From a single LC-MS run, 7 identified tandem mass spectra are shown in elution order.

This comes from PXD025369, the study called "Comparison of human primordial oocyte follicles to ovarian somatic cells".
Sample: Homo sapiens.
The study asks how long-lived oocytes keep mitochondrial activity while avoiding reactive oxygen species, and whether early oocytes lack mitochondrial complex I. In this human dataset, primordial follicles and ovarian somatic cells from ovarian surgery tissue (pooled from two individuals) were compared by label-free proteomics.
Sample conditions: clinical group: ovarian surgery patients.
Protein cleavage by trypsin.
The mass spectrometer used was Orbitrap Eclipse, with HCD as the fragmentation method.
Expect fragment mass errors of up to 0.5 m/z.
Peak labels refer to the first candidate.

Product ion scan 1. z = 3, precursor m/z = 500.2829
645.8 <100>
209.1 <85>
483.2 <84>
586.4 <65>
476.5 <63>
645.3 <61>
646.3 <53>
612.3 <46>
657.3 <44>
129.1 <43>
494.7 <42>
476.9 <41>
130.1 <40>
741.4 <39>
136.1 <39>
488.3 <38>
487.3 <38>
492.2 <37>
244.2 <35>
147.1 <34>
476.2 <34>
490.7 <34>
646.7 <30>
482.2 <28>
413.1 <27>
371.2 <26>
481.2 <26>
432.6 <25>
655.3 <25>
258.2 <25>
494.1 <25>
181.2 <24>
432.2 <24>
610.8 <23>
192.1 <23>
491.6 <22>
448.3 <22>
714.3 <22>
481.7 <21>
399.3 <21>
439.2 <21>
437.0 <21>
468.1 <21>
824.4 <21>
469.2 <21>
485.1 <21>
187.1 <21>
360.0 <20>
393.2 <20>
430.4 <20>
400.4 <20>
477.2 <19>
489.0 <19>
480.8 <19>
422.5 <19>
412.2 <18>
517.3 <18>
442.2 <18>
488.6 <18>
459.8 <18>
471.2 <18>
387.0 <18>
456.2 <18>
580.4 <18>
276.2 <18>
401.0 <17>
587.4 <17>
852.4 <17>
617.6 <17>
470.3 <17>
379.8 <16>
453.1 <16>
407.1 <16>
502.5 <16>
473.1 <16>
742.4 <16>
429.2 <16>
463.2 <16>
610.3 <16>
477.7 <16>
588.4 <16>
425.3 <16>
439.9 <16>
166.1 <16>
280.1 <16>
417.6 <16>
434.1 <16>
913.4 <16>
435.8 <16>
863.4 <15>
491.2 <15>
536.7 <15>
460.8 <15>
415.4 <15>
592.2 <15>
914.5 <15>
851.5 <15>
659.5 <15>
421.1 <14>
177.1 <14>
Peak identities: 147.1 -> y1 | 487.3 -> y4 | 244.2 -> y4++ | 586.4 -> y5 | 657.3 -> y6 | 379.8 -> y7++ | 412.2 -> b4 | 483.2 -> b5 | 612.3 -> b6 | 741.4 -> b7 | 913.4 -> b9 | 129.1 -> a1 or y1-H2O | 587.4 -> y5 isotope | 742.4 -> b7 isotope
Putative peptide: RLAAAEETAVSPRK [99%]
Bonds covered: 8 of 13
Organism: Homo sapiens
Neutral mass: 1497.827 Da
Residues the ladder does not order: R1-A4, S11-R13

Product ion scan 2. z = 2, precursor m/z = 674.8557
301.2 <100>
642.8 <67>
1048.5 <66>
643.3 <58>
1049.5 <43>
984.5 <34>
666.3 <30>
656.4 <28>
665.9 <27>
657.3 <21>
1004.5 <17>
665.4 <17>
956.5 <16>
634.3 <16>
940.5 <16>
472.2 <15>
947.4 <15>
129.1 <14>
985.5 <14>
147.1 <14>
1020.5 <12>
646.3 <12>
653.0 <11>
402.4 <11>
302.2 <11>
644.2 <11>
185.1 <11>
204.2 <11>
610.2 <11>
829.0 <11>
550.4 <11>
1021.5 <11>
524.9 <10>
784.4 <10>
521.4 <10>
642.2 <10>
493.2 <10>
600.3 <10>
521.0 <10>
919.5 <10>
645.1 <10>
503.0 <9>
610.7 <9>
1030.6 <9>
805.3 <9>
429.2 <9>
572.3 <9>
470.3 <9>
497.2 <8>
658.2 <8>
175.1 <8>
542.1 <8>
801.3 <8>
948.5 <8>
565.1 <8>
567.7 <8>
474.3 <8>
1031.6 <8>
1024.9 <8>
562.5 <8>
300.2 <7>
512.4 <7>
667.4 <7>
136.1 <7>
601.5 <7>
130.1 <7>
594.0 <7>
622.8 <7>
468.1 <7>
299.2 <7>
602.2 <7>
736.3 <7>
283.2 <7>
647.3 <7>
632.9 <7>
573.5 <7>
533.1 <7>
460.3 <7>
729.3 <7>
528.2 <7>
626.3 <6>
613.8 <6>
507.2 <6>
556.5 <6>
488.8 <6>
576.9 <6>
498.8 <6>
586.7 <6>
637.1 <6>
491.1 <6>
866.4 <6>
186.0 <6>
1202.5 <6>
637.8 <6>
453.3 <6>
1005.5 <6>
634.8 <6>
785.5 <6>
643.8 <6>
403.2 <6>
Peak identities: 147.1 -> y1 | 204.2 -> y2 | 301.2 -> y3 | 402.4 -> y4 | 784.4 -> b7 | 947.4 -> b8 | 1048.5 -> b9 | 524.9 -> b9++ | 1202.5 -> b11 | 129.1 -> y1-H2O | 283.2 -> y3-H2O | 1030.6 -> b9-H2O | 919.5 -> a8 | 666.3 -> prec-H2O++ | 136.1 -> Y immonium | 785.5 -> b7 isotope | 948.5 -> b8 isotope | 1049.5 -> b9 isotope
Putative peptide: VRIM(ox)GPNYTPGK [99%]
Bonds covered: 5 of 11
Organism: Homo sapiens
Neutral mass: 1347.697 Da
Residues the ladder does not order: V1-N7

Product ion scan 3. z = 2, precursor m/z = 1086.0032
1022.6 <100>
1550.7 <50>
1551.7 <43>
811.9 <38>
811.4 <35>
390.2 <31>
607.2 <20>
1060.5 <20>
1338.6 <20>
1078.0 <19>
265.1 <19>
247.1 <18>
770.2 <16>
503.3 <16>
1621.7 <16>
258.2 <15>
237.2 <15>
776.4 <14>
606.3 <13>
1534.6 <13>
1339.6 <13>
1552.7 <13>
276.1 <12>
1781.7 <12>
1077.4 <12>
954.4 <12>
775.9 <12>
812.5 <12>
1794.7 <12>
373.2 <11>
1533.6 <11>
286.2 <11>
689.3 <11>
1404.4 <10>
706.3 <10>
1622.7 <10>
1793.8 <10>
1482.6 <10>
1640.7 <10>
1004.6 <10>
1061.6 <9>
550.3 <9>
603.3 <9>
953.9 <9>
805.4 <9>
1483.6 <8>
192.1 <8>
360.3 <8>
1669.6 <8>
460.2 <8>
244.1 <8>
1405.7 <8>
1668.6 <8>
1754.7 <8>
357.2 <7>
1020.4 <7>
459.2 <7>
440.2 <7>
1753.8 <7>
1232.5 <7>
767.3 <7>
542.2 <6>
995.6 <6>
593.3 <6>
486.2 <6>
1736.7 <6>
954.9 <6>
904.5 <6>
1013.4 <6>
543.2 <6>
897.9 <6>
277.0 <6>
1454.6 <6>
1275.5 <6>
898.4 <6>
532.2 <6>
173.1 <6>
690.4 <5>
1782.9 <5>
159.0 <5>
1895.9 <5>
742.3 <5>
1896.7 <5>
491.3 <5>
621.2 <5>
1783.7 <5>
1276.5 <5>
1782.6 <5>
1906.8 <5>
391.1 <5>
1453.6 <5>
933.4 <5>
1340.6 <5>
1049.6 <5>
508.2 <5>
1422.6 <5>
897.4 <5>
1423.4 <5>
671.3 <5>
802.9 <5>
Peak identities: 276.1 -> y2 | 390.2 -> y3 | 503.3 -> y4 | 689.3 -> y5 | 904.5 -> y7 | 1060.5 -> y8 | 1338.6 -> y10 | 1453.6 -> y11 | 1550.7 -> y12 | 775.9 -> y12++ | 1621.7 -> y13 | 811.4 -> y13++ | 1736.7 -> y14 | 1793.8 -> y15 | 897.4 -> y15++ | 1906.8 -> y16 | 954.4 -> y16++ | 1004.6 -> y17++ | 265.1 -> b2 | 550.3 -> b5 | 621.2 -> b6 | 1482.6 -> b13 | 1668.6 -> b14 | 1781.7 -> b15 | 1895.9 -> b16 | 258.2 -> y2-H2O | 373.2 -> y3-NH3 | 486.2 -> y4-NH3 | 671.3 -> y5-H2O | 1533.6 -> y12-NH3 | 247.1 -> b2-H2O | 360.3 -> b3-H2O | 532.2 -> b5-H2O | 603.3 -> b6-H2O | 237.2 -> a2 | 593.3 -> a6 | 805.4 -> a8 | 1454.6 -> a13 | 1640.7 -> a14 | 1753.8 -> a15 | 159.0 -> W immonium | 391.1 -> y3 isotope | 1061.6 -> y8 isotope | 1339.6 -> y10 isotope | 1483.6 -> b13 isotope | 1534.6 -> y12-NH3 isotope | 1551.7 -> y12 isotope | 1622.7 -> y13 isotope | 1669.6 -> b14 isotope | 1782.6 -> b15 isotope | 1794.7 -> y15 isotope | 1896.7 -> b16 isotope
Putative peptide: YTLGDAPDYDRSQWLNEK [99%]
Bonds covered: 14 of 17
Organism: Homo sapiens
Neutral mass: 2169.992 Da
Residues the ladder does not order: Y9-D10, S12-Q13, E17-K18

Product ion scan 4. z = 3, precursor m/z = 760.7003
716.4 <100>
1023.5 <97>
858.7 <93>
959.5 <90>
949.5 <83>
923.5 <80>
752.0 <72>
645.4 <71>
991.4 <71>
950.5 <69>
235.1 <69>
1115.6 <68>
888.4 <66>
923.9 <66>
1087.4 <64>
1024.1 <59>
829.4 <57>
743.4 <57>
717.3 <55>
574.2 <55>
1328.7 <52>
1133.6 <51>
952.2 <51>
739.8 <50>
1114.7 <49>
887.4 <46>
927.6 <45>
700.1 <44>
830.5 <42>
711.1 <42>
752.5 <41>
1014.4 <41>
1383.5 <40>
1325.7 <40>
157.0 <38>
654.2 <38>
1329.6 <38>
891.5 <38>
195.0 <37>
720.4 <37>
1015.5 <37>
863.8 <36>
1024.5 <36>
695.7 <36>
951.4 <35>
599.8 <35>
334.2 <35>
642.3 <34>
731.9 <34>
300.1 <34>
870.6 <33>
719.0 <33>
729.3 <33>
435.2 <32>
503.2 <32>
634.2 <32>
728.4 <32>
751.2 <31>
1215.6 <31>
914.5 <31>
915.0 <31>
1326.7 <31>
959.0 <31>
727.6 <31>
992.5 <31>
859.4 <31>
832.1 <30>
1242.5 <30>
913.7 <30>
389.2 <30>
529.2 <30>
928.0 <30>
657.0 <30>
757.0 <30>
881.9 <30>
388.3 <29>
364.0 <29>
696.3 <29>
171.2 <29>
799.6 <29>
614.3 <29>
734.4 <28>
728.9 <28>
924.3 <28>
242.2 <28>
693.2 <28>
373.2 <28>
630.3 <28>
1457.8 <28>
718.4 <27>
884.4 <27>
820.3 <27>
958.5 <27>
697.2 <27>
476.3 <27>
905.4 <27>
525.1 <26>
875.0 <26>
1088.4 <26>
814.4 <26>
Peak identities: 503.2 -> y4 | 574.2 -> y5 | 645.4 -> y6 | 716.4 -> y7 | 829.4 -> y8 | 958.5 -> y9 | 1087.4 -> y10 | 1215.6 -> y11 | 1328.7 -> y12 | 729.3 -> y13++ | 859.4 -> y15++ | 923.5 -> y16++ | 959.5 -> y17++ | 1023.5 -> y18++ | 731.9 -> y19+++ | 235.1 -> b2 | 364.0 -> b3 | 711.1 -> b6 | 952.2 -> b8 | 693.2 -> b6-H2O | 717.3 -> y7 isotope | 1088.4 -> y10 isotope | 1329.6 -> y12 isotope
Putative peptide: SM(ox)EAEM(ox)IQLQEELAAAERAK [99%]
Bonds covered: 16 of 19
Organism: Homo sapiens
Neutral mass: 2279.079 Da
Residues the ladder does not order: E17-K20

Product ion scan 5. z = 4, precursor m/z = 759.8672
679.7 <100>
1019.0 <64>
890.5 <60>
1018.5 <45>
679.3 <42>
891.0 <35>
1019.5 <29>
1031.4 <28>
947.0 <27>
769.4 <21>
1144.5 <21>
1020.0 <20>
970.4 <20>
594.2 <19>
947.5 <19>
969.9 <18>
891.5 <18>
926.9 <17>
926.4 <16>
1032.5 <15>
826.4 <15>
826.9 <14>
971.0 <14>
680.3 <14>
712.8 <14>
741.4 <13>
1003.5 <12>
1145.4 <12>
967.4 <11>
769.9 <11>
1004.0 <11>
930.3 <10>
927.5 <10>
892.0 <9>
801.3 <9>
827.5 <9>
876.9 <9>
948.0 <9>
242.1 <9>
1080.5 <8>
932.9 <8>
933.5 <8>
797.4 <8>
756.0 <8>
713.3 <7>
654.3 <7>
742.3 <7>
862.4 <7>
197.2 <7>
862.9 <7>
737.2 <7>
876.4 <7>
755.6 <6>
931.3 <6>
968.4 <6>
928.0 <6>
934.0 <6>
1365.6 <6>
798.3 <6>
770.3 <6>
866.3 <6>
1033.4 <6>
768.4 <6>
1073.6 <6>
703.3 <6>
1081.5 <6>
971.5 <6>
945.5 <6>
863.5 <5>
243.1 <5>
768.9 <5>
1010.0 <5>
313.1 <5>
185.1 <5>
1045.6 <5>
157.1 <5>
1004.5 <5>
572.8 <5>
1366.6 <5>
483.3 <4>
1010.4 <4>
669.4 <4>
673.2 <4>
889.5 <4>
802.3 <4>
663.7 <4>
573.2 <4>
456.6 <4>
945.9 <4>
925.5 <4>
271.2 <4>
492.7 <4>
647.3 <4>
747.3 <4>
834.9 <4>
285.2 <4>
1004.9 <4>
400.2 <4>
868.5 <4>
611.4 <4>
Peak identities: 654.3 -> y6 | 801.3 -> y7 | 930.3 -> y8 | 1031.4 -> y9 | 1144.5 -> y10 | 741.4 -> b8 | 712.8 -> b16++ | 769.4 -> b17++ | 826.4 -> b18++ | 890.5 -> b19++ | 594.2 -> b19+++ | 947.0 -> b20++ | 1003.5 -> b21++ | 1018.5 -> y18-H2O++ | 679.7 -> y18-H2O+++ or y18-NH3+++ | 742.3 -> b8 isotope | 802.3 -> y7 isotope | 931.3 -> y8 isotope | 1032.5 -> y9 isotope | 1145.4 -> y10 isotope
Putative peptide: ARGGNIGDGGGAADRVINQILTEM(ox)DGM(ox)STK [98%]
Bonds covered: 10 of 29
Organism: Homo sapiens
Neutral mass: 3035.440 Da
Residues the ladder does not order: A1-D8, G9-V16, D25-K30

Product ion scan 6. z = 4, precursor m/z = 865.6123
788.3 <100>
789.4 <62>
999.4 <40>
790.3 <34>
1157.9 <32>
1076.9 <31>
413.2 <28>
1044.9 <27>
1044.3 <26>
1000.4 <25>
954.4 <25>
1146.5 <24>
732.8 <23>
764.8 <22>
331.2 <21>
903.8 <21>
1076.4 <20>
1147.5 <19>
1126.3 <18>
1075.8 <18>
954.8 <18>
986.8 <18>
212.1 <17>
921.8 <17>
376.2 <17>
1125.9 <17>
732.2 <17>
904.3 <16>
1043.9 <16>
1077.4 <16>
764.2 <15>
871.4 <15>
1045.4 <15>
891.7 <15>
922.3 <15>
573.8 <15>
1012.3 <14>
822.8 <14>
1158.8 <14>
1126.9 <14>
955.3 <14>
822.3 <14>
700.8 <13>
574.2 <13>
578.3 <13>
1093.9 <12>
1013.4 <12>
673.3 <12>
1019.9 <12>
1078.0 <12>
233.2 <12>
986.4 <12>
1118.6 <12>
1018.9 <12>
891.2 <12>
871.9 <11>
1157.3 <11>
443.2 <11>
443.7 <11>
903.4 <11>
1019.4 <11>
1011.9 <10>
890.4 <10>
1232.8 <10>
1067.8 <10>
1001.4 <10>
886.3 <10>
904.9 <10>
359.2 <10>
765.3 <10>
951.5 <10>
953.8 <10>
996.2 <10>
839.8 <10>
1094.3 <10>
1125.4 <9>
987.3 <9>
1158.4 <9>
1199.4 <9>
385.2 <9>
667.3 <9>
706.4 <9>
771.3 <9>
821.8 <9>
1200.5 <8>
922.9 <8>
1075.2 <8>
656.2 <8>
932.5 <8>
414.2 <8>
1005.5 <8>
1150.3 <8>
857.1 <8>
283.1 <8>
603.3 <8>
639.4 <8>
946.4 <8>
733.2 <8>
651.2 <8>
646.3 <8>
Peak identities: 331.2 -> y2 | 903.4 -> y14++ | 953.8 -> y15++ | 1157.9 -> y18++ | 413.2 -> b4 | 673.3 -> b6 | 788.3 -> b7 | 443.2 -> b8++ | 999.4 -> b9 | 1146.5 -> b10 | 573.8 -> b10++ | 1076.9 -> b18++ | 771.3 -> b7-NH3 | 646.3 -> b11-H2O++ | 414.2 -> b4 isotope | 789.4 -> b7 isotope | 1000.4 -> b9 isotope | 1147.5 -> b10 isotope
Putative peptide: GRAQPYDPNFYDETYDYGGFTM(ox)M(ox)FDDRR [90%]
Bonds covered: 10 of 27
Organism: Homo sapiens
Neutral mass: 3458.420 Da
Residues the ladder does not order: G1-Q4, P5-Y6, Y11-E13, Y15-G18, G19-D26

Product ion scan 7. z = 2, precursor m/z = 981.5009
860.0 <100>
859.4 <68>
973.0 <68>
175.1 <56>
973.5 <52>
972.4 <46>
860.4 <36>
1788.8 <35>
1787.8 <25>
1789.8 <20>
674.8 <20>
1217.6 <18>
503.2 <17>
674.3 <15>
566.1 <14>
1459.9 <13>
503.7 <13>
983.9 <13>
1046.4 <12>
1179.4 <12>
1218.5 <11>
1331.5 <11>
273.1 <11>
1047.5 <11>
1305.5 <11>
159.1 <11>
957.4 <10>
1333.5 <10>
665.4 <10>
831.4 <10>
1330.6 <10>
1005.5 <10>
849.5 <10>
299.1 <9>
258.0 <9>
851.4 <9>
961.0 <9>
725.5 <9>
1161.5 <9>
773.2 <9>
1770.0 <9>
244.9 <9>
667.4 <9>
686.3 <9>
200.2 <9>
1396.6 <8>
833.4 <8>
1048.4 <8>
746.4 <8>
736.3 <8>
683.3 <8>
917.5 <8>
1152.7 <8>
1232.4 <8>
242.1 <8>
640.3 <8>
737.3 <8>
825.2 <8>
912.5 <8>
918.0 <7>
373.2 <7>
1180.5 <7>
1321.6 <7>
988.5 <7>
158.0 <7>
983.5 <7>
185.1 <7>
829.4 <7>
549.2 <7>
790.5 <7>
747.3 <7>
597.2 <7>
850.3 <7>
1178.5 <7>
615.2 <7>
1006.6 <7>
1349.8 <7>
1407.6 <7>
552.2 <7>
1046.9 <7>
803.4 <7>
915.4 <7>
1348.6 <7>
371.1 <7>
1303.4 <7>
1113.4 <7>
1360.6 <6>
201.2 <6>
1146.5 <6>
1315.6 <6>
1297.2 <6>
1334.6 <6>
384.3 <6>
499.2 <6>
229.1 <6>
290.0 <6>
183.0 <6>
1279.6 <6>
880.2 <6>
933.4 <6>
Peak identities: 175.1 -> y1 | 290.0 -> y2 | 566.1 -> y4 | 665.4 -> y5 | 736.3 -> y6 | 849.5 -> y7 | 1005.5 -> y8 | 503.2 -> y8++ | 674.8 -> y11++ | 859.4 -> y14++ | 244.9 -> b2 | 615.2 -> b5 | 957.4 -> b8 | 1113.4 -> b9 | 1396.6 -> b12 | 1787.8 -> b15 | 158.0 -> y1-NH3 | 273.1 -> y2-NH3 | 549.2 -> y4-NH3 | 831.4 -> y7-H2O | 988.5 -> y8-NH3 | 1217.6 -> y10-NH3 | 1330.6 -> y11-NH3 | 597.2 -> b5-H2O | 825.2 -> b7-NH3 | 1279.6 -> b11-H2O | 1770.0 -> b15-H2O | 972.4 -> prec-H2O++ | 1006.6 -> y8 isotope | 1218.5 -> y10-NH3 isotope
Putative peptide: EDLQELNDRLAVYIDR [99%]
Bonds covered: 9 of 15
Organism: Homo sapiens
Neutral mass: 1960.987 Da
Residues the ladder does not order: E1-D2, L3-E5, L6-D8, Y13-I14